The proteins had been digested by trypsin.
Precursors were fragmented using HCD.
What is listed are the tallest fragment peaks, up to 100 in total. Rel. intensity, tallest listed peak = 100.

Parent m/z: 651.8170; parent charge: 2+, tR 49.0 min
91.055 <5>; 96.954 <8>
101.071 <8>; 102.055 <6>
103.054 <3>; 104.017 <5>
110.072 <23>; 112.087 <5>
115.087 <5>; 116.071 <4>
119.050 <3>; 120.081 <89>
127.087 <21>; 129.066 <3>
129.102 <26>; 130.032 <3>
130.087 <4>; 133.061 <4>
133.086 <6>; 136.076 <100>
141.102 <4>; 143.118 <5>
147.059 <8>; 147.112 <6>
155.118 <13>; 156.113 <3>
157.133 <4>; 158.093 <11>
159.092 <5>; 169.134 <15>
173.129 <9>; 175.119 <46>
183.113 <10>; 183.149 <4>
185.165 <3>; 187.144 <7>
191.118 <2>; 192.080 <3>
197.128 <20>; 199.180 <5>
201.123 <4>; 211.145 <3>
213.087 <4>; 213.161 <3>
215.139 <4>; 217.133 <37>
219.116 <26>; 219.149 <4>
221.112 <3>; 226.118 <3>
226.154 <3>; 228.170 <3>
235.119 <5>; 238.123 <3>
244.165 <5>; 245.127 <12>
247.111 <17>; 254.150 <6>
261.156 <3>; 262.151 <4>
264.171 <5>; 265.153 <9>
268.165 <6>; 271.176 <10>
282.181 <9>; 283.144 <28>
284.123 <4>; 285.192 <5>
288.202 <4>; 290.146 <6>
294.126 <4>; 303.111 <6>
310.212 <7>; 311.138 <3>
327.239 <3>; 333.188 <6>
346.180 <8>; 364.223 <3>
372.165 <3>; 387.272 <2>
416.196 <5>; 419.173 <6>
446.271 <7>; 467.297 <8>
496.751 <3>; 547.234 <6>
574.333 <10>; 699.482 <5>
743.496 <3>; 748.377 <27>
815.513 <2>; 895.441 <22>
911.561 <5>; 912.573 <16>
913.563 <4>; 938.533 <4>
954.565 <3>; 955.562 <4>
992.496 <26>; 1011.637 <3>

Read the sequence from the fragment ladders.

The 2+ precursor ion, m/z 651.8170, has neutral mass 1301.619 Da.

We read the y series from the C-terminus, starting from water plus a proton (19.018):
y1 175.119: +156.101 = R
y2 262.151: +87.032 = S
y3 333.188: +71.037 = A
y4 446.271: +113.083 = L/I
y5 574.333: +128.062 = Q
y(n) 748.377: +174.044 = a stretch of undetermined residues
y(n) 895.441: +147.064 = F
y(n) 992.496: +97.055 = P
Last y ion to MH+: 310.13 = a gap, perhaps F + Y

What the steps support is [gap 310.13]PF[gap 174.044]QLASR; they leave the rest open. L = Leu or Ile.

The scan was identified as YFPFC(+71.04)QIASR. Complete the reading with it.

Gap 310.13 -> YF (310.132)
Gap 174.044 -> C(+71.04) (174.046)
The whole peptide comes to 1301.623 Da, against 1301.619 measured.

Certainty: high
What each peak is:
101.071 immonium Q
112.087 immonium R-NH3
120.081 immonium F
136.076 immonium Y
158.093 y1-NH3
175.119 y1
245.127 y2-NH3
262.151 y2
283.144 a2
303.111 internal C(+71.04)Q
311.138 b2
333.188 y3
416.196 internal C(+71.04)QI
419.173 internal PFC(+71.04)
446.271 y4
496.751 y8²⁺
547.234 internal PFC(+71.04)Q
574.333 y5
748.377 y6
895.441 y7
992.496 y8